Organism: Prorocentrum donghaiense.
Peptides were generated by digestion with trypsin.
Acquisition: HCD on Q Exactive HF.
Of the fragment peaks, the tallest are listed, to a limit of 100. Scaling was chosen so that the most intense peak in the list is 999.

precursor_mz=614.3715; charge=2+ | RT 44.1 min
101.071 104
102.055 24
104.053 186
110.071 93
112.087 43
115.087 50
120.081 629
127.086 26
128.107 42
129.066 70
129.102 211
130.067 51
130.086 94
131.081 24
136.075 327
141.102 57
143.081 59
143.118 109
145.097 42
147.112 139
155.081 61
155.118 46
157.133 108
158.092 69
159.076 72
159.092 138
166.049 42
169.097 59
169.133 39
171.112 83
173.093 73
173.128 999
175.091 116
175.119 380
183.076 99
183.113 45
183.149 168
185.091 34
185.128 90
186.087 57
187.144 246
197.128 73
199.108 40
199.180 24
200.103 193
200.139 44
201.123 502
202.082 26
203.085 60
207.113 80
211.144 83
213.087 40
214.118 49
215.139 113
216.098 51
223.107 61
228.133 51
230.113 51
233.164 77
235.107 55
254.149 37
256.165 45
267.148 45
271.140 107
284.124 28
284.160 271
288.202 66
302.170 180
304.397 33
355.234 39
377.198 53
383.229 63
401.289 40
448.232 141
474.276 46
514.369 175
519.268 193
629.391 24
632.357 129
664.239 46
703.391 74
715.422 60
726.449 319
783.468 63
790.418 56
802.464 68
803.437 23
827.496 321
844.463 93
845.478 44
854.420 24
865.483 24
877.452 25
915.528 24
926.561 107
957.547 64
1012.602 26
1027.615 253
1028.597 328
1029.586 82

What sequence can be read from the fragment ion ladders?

The precursor at m/z 614.3715 with charge 2+ has a neutral mass of 1226.728 Da.

y ions: C-terminus first, starting mass water plus a proton (19.018):
y1 175.119: +156.101 = R
y2 288.202: +113.083 = L/I
y3 401.289: +113.087 = L/I
y4 514.369: +113.080 = L/I
y5 629.391: +115.022 = D
y6 726.449: +97.058 = P
y7 827.496: +101.047 = T
y8 926.561: +99.065 = V
y9 1027.615: +101.054 = T
The last y ion falls 200.12 short of MH+, which corresponds to a mass that would fit L/I + S, or T + V

Reading from the N-terminal end, the b series starts at a proton (1.007):
b2 201.123: +200.116 = a mass that would fit L/I + S, or T + V
b3 302.170: +101.047 = T

These singly charged ions give only part of the sequence: {200.116}TVTPDLLLR. L is written for L/I.

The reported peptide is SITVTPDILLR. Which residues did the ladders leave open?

SI accounts for the 200.116 gap (calc. 200.116).
Total: 1226.723 Da calculated, 1226.728 Da from the precursor.

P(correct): 99%
Peaks accounted for:
175.119: y1 +R
288.202: y2 +L
401.289: y3 +L
514.369: y4 +I
629.391: y5 +D
726.449: y6 +P
827.496: y7 +T
926.561: y8 +V
1027.615: y9 +T
201.123: b2 +SI
302.170: b3 +T
158.092: y1-NH3
183.113: b2-H2O
284.160: b3-H2O
383.229: b4-H2O
173.128: a2
112.087: imm R-NH3